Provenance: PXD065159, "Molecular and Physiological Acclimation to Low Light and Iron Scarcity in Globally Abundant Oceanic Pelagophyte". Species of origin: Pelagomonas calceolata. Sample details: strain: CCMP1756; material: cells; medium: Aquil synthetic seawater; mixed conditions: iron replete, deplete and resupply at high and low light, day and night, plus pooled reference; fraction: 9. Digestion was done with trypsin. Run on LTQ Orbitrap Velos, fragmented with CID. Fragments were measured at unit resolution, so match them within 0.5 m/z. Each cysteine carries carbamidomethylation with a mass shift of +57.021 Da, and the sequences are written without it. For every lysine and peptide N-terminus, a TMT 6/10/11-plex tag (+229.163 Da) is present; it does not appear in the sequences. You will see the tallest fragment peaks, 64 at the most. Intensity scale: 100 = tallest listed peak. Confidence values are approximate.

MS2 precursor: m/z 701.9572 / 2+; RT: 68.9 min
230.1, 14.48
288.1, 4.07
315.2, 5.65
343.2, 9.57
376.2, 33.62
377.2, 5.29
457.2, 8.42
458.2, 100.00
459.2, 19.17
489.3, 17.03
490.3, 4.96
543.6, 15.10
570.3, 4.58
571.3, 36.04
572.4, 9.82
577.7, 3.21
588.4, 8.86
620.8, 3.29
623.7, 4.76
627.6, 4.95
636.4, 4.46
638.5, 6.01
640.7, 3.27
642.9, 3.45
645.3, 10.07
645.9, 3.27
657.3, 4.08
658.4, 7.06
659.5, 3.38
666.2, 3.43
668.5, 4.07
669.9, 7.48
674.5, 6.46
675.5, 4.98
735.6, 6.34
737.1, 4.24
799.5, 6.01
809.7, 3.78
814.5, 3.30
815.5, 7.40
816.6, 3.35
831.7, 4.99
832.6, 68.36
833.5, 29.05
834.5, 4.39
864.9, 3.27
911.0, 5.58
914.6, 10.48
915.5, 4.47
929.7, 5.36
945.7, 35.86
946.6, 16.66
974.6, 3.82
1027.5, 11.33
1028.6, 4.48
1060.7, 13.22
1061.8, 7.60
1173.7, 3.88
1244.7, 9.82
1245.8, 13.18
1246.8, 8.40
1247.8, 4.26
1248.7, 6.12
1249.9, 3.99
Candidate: IDLPFVIK (almost certain, 99%)
Molecular formula: C63[13C]8H117N11[15N]2O15 | Share of listed intensity explained: 67% | Source protein: Potassium channel domain-containing protein (PECAL_2P13450, A0A8J2SB80) | Species: Pelagomonas calceolata | Order not shown by the fragments: none
Peak annotations:
a1 315.2
b1 343.2
y1 376.2
y1+i 377.2
b2 458.2
b2+i 459.2
y2 489.3
y2+i 490.3
y3-H2O 570.3
b3 571.3
b3+i 572.4
y3 588.4
b4 668.5
y4 735.6
y5-H2O 814.5
y5 832.6
y5+i 833.5
b6 914.6
b6+i 915.5
y6 945.7
y6+i 946.6
b7 1027.5
b7+i 1028.6
y7 1060.7
y7+i 1061.8